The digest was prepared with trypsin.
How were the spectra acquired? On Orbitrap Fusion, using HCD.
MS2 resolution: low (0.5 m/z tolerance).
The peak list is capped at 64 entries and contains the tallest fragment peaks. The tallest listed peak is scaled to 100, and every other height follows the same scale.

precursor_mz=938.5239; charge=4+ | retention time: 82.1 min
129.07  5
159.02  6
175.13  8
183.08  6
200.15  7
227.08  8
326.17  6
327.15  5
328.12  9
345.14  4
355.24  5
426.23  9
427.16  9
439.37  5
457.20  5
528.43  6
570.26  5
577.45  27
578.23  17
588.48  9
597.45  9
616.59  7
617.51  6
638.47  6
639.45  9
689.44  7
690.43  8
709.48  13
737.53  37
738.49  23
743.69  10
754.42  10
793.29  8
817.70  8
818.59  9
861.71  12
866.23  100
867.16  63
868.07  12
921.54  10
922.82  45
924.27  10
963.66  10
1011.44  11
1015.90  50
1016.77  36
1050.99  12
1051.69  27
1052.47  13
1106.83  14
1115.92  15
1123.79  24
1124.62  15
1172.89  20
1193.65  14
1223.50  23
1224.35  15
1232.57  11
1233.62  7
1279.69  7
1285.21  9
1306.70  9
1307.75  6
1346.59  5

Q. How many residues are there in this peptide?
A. Peptide length = 34 residues.

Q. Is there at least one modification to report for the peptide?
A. No modification to report.

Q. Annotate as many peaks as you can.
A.
  577.45 y5
  866.23 y16^2
  922.82 y17^2 +L
  1015.90 y18^2 +W
  1172.89 y21^2 +DQA
  1223.50 y22^2 +T
  1279.69 y23^2 +L
  355.24 b3 +VVR
  638.47 b6 +VPS
  737.53 b7 +V
  963.66 b9 +PE
  1193.65 b11 +TE
  597.45 b11^2
  1306.70 b12 +L
  861.71 b16^2
  1011.44 b18^2 +WL
  1123.79 b21^2 +PAG
  129.07 y1-H2O
  709.48 a7
  738.49 b7 isotope
  1307.75 b12 isotope

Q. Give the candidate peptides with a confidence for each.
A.
* VVRVPSVPETELTDQAWLPAGVRVPLHQVPYAVK (0.99)

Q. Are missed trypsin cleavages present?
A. The missed-cleavage count is 2, with no cut after R3 and R23.